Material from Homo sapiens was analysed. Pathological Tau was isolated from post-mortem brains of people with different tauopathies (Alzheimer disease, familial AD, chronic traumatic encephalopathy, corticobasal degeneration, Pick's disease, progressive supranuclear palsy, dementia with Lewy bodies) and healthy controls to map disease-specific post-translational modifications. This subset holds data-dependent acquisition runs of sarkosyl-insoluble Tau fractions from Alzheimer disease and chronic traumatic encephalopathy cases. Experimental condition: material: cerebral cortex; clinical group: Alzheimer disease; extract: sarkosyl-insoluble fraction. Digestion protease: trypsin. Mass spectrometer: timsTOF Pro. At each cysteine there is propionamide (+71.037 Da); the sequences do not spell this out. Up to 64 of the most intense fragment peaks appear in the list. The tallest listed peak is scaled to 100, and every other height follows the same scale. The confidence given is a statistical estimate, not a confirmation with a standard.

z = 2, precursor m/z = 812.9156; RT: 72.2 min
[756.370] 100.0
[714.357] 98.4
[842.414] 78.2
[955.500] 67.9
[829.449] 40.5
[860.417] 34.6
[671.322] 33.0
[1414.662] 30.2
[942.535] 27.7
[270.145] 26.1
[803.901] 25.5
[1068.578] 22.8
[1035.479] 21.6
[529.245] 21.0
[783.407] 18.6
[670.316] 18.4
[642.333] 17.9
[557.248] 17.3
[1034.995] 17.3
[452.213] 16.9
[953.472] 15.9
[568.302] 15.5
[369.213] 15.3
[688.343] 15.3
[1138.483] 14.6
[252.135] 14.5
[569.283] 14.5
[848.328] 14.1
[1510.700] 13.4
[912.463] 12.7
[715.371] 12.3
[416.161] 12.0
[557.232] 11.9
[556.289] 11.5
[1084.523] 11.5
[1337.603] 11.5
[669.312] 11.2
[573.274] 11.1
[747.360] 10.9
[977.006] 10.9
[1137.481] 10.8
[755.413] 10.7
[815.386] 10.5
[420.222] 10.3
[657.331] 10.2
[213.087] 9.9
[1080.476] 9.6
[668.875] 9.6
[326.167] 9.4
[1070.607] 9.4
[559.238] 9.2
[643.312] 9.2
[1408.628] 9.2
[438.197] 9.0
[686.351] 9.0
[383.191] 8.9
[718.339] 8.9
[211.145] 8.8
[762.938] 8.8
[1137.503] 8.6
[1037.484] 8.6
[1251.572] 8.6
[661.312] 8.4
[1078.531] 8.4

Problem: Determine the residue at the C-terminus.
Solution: Arginine (R)

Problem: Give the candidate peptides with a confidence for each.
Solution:
* LPDGCLLQGTFYAR 99%

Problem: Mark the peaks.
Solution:
| m/z | ion |
|---|---|
| 756.370 | y13^2+ |
| 714.357 | y6 |
| 842.414 | y7 |
| 955.500 | y8 |
| 1414.662 | y12 |
| 803.901 | precursor-18^2+ |
| 1068.578 | y9 |
| 529.245 | a5 |
| 783.407 | b7 |
| 670.316 | b6 |
| 557.232 | b5 |
| 556.289 | y4 |
| 747.360 | y13-18^2+ |
| 755.413 | a7 |
| 657.331 | y5 |
| 213.087 | int PD |
| 326.167 | b3 |
| 383.191 | b4 |
| 211.145 | b2 |

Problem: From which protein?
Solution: UBX domain-containing protein 6 (UBXN6, Q9BZV1), residues 343 to 356.

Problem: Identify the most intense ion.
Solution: m/z 756.370 is assigned as y13^2+, that is, the last 13 residues (PDGCLLQGTFYAR), charge 2+.

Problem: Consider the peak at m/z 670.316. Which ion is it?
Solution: mz=670.316; ion=b6; description=the first 6 residues (LPDGCL), charge 1+